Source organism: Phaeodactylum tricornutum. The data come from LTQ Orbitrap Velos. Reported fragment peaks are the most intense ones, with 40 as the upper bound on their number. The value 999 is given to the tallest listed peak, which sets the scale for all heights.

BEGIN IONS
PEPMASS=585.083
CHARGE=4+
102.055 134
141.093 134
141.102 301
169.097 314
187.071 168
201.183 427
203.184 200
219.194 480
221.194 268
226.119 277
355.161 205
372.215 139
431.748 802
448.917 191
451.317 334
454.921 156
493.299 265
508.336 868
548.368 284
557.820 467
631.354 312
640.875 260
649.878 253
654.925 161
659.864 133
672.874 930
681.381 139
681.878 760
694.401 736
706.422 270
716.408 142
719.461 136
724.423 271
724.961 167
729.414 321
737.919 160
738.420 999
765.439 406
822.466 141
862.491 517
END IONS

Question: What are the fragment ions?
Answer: y1 (451.317), y2 (508.336), y4 (694.401), y5 (765.439), y6 (862.491), y6 2+ (431.748), b3 2+ (493.299), b4 2+ (557.820), b5 2+ (631.354), b6 2+ (681.878), b7 2+ (738.420), b9 2+ (822.466), b6-H2O 2+ (672.874), b7-H2O 2+ (729.414), int. PA-CO (141.102), int. PA (169.097), int. GE (187.071), int. PAG (226.119), int. PAGE (355.161), imm(E) (102.055)

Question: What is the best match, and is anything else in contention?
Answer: (+304.21)-TM(+15.99)K(+304.21)EFTLPAGEGK(+304.21) (firm, 99%)

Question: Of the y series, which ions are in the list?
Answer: y1, y2, y4, y5 and y6.

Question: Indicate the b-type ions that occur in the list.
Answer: b3, b4, b5, b6, b7 and b9.